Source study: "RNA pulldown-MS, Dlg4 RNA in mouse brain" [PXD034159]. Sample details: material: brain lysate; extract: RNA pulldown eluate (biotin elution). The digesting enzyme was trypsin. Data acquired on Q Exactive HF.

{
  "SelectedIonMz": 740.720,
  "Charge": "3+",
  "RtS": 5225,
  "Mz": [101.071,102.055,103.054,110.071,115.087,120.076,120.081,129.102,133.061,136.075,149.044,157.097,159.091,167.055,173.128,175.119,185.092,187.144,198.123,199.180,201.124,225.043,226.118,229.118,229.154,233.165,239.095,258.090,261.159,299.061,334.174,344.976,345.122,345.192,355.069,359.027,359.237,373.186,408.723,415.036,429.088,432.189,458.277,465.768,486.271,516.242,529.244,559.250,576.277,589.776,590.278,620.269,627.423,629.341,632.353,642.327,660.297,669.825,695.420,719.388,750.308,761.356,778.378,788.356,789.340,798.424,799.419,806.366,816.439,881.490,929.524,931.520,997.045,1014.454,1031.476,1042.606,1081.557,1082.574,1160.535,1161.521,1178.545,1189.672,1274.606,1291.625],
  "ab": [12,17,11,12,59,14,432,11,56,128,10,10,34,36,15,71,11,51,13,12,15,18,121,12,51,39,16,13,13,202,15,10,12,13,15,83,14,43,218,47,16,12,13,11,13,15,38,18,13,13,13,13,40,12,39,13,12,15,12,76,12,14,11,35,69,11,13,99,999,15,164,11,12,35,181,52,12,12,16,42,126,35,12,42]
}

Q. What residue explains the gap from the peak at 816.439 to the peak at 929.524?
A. The match is leucine or isoleucine (L/I): gap 113.085, residue mass 113.084.

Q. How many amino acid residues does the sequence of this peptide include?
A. It contains 20 residues.

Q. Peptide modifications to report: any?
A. Yes, it has carbamidomethylation on C16.

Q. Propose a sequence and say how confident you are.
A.
1) LGYAGNTEPQFIIPSC[Carbamidomethyl]IAIR: 0.99

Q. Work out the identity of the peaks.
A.
101.071: imm Q
102.055: imm E
120.081: imm F
136.075: imm Y
157.097: int PS-CO
175.119: y1
185.092: int PS
198.123: int PQ-CO
226.118: int PQ
233.165: int FI-CO
261.159: int FI
334.174: b3
345.122: int PSC[Carbamidomethyl]
359.237: y3
373.186: int PQF
408.723: y7(2+)
432.189: int SC[Carbamidomethyl]IA
486.271: int PQFI
529.244: int PSC[Carbamidomethyl]IA
559.250: b6-NH3
576.277: b6
632.353: y5
642.327: int PSC[Carbamidomethyl]IAI
660.297: b7-NH3
719.388: y6
788.356: b8-H2O
789.340: b8-NH3
798.424: y7-H2O
806.366: b8
816.439: y7
929.524: y8
1014.454: b10-NH3
1031.476: b10
1042.606: y9
1160.535: b11-H2O
1161.521: b11-NH3
1178.545: b11
1189.672: y10
1274.606: b12-NH3
1291.625: b12

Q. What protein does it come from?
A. Actin-related protein 3B (Actr3b, Q641P0), residues 19 to 38.

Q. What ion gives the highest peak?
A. m/z 816.439 is labelled y7, which refers to the last 7 residues (PSCIAIR), charge 1+.

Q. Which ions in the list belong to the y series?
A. y1, y3, y5, y6, y7, y8, y9 and y10.

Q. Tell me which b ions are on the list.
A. b3, b6, b8, b10, b11 and b12.